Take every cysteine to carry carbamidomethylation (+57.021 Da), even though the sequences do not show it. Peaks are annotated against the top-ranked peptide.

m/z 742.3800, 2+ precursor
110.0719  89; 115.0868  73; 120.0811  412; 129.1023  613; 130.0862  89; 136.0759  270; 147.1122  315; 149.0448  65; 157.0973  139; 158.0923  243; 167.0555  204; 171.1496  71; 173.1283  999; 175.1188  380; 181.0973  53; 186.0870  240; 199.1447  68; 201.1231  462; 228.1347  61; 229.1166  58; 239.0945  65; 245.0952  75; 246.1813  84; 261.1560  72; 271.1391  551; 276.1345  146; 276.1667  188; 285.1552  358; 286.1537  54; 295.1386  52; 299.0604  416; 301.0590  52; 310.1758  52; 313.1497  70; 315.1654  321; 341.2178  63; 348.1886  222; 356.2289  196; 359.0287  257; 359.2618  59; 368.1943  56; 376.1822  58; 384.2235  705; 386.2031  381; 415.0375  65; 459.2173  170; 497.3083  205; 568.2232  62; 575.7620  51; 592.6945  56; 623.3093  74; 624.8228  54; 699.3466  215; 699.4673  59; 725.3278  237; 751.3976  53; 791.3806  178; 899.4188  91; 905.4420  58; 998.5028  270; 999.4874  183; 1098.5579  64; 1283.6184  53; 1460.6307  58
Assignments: 120.0811 -> F immonium; 129.1023 -> y1-H2O; 130.0862 -> y1-NH3; 147.1122 -> y1; 173.1283 -> a2; 201.1231 -> b2; 261.1560 -> y2; 285.1552 -> int(VNA); 315.1654 -> b3; 348.1886 -> y3; 368.1943 -> b4-H2O; 384.2235 -> int(VNAV); 386.2031 -> b4; 459.2173 -> y4-NH3; 623.3093 -> y5; 899.4188 -> y7; 998.5028 -> y8
Shortlist:
1. TVNAVVEFFQSNK selected as M+1 (moderate)
2. TVNAVVEFFQ(deam)SNK (very weak)
Organism: Homo sapiens
Precursor neutral mass: 1482.745 Da (M+1 peak)

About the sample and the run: Organism: Homo sapiens. Recorded for this sample: material: lung tissue; clinical group: lung squamous cell carcinoma tumor; method: label-free LC-MS/MS, Q Exactive, basic reversed-phase fractionation; fraction: bRPLC fraction 12. Protease used: trypsin. Fragmentation was carried out by HCD.